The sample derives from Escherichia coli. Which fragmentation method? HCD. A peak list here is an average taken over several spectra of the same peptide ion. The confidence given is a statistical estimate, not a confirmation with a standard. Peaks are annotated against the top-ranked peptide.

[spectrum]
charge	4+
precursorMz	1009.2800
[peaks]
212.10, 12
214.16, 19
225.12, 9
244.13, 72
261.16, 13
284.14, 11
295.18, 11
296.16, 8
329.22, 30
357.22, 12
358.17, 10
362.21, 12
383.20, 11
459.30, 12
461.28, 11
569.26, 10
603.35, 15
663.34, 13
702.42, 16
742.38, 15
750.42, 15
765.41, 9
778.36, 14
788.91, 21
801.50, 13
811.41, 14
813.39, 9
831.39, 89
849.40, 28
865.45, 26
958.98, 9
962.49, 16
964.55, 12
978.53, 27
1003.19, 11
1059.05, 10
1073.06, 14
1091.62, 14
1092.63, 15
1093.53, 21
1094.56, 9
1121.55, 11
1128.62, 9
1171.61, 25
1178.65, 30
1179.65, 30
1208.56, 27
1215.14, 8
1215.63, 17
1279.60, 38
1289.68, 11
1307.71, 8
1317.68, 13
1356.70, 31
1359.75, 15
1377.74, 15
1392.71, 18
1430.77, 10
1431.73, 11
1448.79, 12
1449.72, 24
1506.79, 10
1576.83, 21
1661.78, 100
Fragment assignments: 459.30: y(4); 750.42: y(6); 865.45: y(7); 978.53: y(8); 1091.62: y(9); 1178.65: y(10); 1377.74: y(12); 1448.79: y(13); 1576.83: y(14); 788.91: y(14)++; 1059.05: y(19)++; 1171.61: y(21)++; 1215.14: y(22)++; 1356.70: y(24)++; 1289.68: y(11)-NH3; 1359.75: y(12)-H2O; 1430.77: y(13)-H2O; 225.12: b(2)-H2O; 1092.63: y(9) iso1; 1179.65: y(10) iso1; 1215.63: y(22)++ iso1
Assignment: IEQIAN(+0.98)ALRQLAPWSPQPDKAEQAAQSLLDQYAQLK - 90%
Modifications: deamidation on N6 | Chemical formula: C179H285N49O57 | Intensity explained: 31% | Cleavages seen: 13 of 35 | From protein: Vitamin B12-binding protein (btuF, P37028) | Location: 112-147